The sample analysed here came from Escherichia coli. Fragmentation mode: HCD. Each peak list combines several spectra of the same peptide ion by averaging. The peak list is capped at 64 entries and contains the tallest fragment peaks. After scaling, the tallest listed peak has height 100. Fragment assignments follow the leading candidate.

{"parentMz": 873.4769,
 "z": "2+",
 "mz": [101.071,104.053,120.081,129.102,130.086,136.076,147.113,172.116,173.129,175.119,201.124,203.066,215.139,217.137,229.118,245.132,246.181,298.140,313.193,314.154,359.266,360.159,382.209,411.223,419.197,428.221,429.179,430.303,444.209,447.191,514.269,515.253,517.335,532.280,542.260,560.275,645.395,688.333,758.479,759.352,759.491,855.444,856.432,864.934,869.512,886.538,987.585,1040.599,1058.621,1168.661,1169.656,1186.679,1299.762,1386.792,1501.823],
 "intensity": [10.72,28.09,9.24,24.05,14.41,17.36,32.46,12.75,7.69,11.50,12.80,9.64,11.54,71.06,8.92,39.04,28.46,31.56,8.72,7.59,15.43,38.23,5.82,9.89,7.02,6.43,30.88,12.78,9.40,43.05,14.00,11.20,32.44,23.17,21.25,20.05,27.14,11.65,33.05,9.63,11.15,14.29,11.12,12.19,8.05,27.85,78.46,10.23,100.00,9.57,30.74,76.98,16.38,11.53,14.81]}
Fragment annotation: y1 = 147.11; y2 = 246.18; y3 = 359.27; y4 = 430.30; y5 = 517.34; y6 = 645.40; y7 = 758.48; y8 = 886.54; y9 = 987.59; y10 = 1058.62; y11 = 1186.68; y12 = 1299.76; y13 = 1386.79; y14 = 1501.82; b2 = 245.13; b3 = 360.16; b4 = 447.19; b5 = 560.28; b6 = 688.33; y1-H2O = 129.10; y1-NH3 = 130.09; y8-NH3 = 869.51; y11-H2O = 1168.66; y11-NH3 = 1169.66; b4-H2O = 429.18; b5-H2O = 542.26; a2 = 217.14; a4 = 419.20; a5 = 532.28; SL-CO internal = 173.13; SL internal = 201.12; DS internal = 203.07; LD internal = 229.12; DSLQ internal = 444.21; immonium Q = 101.07; immonium M = 104.05; y7 13C = 759.49
Peptide candidates:
- MLDSLQATQLQSAIVK [99%]
Calculated mass: 1744.9393 Da
Matched intensity: 82%
Residues whose order the peaks leave open: M1-L2